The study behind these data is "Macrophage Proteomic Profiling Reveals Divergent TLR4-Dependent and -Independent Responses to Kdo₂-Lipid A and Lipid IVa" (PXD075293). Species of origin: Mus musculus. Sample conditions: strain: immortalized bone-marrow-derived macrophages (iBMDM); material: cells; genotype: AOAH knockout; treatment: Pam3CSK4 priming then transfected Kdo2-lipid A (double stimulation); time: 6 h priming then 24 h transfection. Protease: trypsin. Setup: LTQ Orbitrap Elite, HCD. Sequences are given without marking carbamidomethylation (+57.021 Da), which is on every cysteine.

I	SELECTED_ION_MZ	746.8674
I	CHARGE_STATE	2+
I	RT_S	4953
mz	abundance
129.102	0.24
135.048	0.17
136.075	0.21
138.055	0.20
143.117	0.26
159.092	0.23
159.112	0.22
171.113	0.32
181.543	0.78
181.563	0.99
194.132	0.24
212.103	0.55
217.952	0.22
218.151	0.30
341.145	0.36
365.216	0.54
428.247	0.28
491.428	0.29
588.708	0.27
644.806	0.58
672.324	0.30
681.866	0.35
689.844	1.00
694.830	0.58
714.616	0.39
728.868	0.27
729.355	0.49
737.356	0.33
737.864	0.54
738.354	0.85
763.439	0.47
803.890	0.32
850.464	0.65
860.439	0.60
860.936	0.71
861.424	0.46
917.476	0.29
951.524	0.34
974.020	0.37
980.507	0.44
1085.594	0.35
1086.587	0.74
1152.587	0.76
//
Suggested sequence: NPESNTSGLDIFAK
How sure: very high
Modified residues: none; Monoisotopic mass: 1491.7205 Da; Error: -0.2 ppm; Share of listed intensity explained: 33%; Protein match: Chloride intracellular channel protein 1 (Clic1, Q9Z1Q5); Protein's organism: Mus musculus; Measured neutral mass: 1491.720 Da; Peptide ends: one end was not made by the enzyme
Peak assignments: 129.102 y1-H2O | 212.103 b2 | 218.151 y2 | 341.145 b3 | 365.216 y3 | 689.844 y13²⁺ | 737.864 precursor-H2O²⁺ | 738.354 precursor-NH3²⁺ | 763.439 y7 | 850.464 y8 | 1152.587 y11